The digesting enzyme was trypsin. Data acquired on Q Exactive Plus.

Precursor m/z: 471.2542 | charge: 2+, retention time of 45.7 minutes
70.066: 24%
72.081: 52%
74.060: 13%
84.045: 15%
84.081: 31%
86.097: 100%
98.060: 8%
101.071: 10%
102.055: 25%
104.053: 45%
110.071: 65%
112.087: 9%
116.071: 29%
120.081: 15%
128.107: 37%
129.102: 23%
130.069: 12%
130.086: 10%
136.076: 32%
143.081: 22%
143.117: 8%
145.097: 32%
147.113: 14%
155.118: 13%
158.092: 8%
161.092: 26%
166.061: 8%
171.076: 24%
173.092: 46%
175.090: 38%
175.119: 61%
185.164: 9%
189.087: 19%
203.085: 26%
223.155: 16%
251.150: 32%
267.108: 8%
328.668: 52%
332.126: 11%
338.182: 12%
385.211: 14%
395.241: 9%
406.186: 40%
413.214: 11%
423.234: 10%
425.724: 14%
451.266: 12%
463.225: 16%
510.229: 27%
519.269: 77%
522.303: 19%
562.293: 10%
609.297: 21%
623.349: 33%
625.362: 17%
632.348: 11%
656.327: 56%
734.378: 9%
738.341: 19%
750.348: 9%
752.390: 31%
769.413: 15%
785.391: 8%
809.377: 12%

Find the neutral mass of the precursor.
(m/z − 1.00728) × 2 = 940.494 Da.

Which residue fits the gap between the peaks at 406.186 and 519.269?
A residue mass of 113.084, that of leucine or isoleucine (L/I), matches the observed gap of 113.083.

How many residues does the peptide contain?
8 residues in total.

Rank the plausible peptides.
  TALHLAC[Carbamidomethyl]R (99%)

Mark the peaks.
175.119 -> y1, 406.186 -> y3, 519.269 -> y4, 656.327 -> y5, 328.668 -> y5²⁺, 769.413 -> y6, 385.211 -> y6²⁺, 173.092 -> b2, 423.234 -> b4, 158.092 -> y1-NH3, 752.390 -> y6-NH3, 74.060 -> a1, 145.097 -> a2, 395.241 -> a4, 223.155 -> LH-CO internal, 251.150 -> LH internal, 86.097 -> imm L/I, 110.071 -> imm H, 112.087 -> imm R-NH3
Probably co-isolated: MAEVGYDR, charge 2, m/z 470.71; its peaks: 203.085 -> b2, 332.126 -> b3, 510.229 -> y4, 609.297 -> y5, 738.341 -> y6, 809.377 -> y7